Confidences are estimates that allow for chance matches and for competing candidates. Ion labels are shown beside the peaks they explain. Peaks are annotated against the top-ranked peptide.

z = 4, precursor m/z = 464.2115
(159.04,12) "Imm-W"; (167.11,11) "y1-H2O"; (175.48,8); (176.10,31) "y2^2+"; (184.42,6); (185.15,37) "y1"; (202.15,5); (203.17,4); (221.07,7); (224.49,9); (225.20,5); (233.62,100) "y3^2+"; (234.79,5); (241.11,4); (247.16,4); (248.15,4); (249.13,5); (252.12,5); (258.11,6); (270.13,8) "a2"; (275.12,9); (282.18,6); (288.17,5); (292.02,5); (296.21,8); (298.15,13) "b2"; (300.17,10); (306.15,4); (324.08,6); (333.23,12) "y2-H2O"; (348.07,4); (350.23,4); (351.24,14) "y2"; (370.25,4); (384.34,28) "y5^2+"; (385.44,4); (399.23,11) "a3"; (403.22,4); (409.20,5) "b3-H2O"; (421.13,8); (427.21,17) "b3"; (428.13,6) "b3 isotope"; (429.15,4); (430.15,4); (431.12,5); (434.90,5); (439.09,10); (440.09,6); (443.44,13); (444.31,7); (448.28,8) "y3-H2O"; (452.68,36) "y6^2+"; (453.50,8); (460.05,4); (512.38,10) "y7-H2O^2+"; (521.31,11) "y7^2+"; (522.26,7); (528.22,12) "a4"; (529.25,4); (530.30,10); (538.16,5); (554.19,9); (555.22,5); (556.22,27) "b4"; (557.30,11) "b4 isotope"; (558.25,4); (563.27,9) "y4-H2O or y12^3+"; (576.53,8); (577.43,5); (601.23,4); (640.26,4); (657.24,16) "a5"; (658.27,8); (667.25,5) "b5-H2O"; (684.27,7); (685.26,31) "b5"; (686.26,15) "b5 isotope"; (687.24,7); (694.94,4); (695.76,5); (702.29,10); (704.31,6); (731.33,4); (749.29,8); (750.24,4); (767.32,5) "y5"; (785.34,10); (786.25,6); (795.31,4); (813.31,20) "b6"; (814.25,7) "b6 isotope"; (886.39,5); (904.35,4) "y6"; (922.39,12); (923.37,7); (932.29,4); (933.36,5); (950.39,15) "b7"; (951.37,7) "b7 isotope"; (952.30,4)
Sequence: R(+10)MEEEQHHWDDR(+10)R(+10)
Match probability: 99%
Chemical formula: C56[13C]18H110N16[15N]12O25S
Calculated mass: 1852.8166 Da
Explained intensity: 57%
Residues the ladder does not order: R1-M2, W9-D10

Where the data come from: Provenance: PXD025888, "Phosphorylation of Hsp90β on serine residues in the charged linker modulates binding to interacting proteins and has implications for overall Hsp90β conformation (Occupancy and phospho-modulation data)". Sampled organism(s): Homo sapiens. Mass spectrometer used: Orbitrap Fusion. Fragment masses are of low resolution, good to about 0.5 m/z.